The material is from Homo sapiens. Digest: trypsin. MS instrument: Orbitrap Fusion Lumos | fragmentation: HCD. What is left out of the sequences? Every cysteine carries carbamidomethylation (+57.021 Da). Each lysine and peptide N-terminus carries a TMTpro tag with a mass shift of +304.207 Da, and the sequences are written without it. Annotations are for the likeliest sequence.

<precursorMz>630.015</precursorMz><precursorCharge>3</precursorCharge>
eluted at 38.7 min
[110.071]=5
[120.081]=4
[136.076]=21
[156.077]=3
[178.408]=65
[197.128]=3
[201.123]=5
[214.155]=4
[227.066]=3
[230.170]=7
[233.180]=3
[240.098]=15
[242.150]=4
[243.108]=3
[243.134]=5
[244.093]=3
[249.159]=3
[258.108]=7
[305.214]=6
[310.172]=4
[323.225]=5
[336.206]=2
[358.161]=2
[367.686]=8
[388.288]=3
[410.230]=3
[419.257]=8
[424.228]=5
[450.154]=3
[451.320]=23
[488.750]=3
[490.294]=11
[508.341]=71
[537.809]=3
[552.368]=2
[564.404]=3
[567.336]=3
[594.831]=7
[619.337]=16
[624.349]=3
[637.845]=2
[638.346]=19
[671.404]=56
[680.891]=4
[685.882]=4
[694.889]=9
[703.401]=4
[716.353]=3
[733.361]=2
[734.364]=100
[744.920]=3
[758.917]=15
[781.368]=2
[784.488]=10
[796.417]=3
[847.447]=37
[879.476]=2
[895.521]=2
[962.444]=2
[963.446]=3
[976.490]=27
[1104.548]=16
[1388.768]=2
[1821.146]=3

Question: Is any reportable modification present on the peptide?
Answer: Modifications to report: none.

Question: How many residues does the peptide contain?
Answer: It contains 11 residues.

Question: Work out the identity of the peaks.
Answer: imm Y (136.076) | internal QL-CO (214.155) | internal EQ-H2O (240.098) | internal QL (242.150) | internal IE (243.134) | internal EQ (258.108) | intact tag (305.214) | y3^2 (336.206) | internal EDI (358.161) | b1 (419.257) | y1 (451.320) | b2 (490.294) | y2 (508.341) | b3 (619.337) | y3 (671.404) | b4-H2O (716.353) | b4 (734.364) | y4 (784.488) | b5 (847.447) | y5-NH3 (895.521) | b6 (976.490) | b7 (1104.548)

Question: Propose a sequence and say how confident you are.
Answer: NAEDIEQLYGK (99%)

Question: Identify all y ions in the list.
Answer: y1, y2, y3 and y4.

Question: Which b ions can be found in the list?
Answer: b1, b2, b3, b4, b5, b6 and b7.